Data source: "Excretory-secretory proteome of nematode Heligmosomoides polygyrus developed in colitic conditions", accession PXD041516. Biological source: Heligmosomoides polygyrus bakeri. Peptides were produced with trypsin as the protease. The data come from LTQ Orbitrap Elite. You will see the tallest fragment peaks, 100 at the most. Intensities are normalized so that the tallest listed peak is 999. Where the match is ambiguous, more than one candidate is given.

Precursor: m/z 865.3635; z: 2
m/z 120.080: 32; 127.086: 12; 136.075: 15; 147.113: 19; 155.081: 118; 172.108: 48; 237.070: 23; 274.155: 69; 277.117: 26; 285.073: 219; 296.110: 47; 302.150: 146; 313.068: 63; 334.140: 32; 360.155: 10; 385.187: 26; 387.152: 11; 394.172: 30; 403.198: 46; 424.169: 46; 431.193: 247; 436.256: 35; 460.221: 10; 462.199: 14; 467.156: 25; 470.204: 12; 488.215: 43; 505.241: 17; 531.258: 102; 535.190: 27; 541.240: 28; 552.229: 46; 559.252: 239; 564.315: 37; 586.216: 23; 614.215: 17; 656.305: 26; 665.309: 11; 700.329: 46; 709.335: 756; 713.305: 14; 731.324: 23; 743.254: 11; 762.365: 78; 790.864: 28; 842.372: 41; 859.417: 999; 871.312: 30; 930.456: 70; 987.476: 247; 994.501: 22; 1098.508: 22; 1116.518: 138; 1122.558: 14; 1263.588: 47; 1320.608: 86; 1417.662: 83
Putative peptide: C[+45.9877]YPGFEGAPPLQQC[+45.9877]K
Confidence: high
Chemical formula: C75H112N18O21S4; Theoretical neutral mass: 1728.7132 Da; Explained intensity: 87%; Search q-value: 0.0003
Fragment matches:
m/z 120.080: imm. F
m/z 127.086: PG-CO internal
m/z 136.075: imm. Y
m/z 147.113: y1
m/z 155.081: PG internal
m/z 277.117: FE internal
m/z 285.073: a2
m/z 296.110: y2
m/z 302.150: PGF internal
m/z 313.068: b2
m/z 334.140: GFE internal
m/z 424.169: y3
m/z 431.193: PGFE internal
m/z 436.256: PPLQ internal
m/z 488.215: PGFEG internal
m/z 552.229: y4
m/z 559.252: PGFEGA internal
m/z 564.315: PPLQQ internal
m/z 586.216: a5
m/z 614.215: b5
m/z 665.309: y5
m/z 700.329: y13-H2O^2+
m/z 709.335: y13^2+
m/z 743.254: b6
m/z 762.365: y6
m/z 790.864: y14^2+
m/z 859.417: y7
m/z 871.312: b8
m/z 930.456: y8
m/z 987.476: y9
m/z 1098.508: y10-H2O
m/z 1116.518: y10
m/z 1263.588: y11
m/z 1320.608: y12
m/z 1417.662: y13